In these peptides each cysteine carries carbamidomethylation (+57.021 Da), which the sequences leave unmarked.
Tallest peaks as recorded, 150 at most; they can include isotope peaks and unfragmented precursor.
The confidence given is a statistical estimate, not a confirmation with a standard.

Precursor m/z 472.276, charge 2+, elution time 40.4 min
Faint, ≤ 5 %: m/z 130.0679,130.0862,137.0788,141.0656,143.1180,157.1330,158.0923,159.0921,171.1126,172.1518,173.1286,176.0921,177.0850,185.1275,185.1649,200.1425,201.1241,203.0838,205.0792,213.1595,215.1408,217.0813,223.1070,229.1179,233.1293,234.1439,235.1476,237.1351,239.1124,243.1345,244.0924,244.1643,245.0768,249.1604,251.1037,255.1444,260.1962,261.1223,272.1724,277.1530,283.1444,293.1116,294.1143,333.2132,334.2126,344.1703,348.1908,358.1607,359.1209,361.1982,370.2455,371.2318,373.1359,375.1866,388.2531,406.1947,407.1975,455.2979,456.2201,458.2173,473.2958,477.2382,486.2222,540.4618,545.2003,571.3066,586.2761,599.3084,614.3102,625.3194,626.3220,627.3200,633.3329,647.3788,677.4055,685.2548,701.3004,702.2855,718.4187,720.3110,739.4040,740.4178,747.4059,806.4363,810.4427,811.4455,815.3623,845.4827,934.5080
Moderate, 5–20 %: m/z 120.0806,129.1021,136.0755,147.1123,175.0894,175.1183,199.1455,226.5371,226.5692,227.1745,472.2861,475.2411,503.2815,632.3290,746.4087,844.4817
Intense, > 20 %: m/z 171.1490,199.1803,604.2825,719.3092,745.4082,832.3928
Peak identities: y1-18 129.1021, y1-17 130.0862, y1 147.1123, a2 171.1490, a2 M+1 172.1518, b2 199.1455, y4-18^2 243.1345, y2 260.1962, y3-18 370.2455, y3-17 371.2318, y3 388.2531, y4 503.2815, y5-18 614.3102, y5 632.3290, y5 M+1 633.3329, y6 745.4082, y6 M+1 746.4087, y6 M+2 747.4059, y7 844.4817, y7 M+1 845.4827
Possible sequences:
1. VVLEDQLK	very high, 99%
Elemental formula: C42H74N10O14; Cleavages seen: 7 of 7; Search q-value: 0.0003; From protein: ATPase (AAA+ superfamily) (Ferpe_0732, H9UBF9); Residues: 186-193; Observed mass: 942.537 Da
Likely interfering peptide: IIDENWR [z=2] - y1 175.1183, b2 227.1745, y2 361.1982, y3 475.2411, y4 604.2825, y5 719.3092, y6 832.3928

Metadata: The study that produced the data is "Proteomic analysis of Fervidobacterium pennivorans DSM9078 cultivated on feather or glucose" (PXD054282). Taxonomy: Fervidobacterium pennivorans DSM 9078. enzyme=trypsin. Tandem mass spectra were obtained on Orbitrap Exploris 480.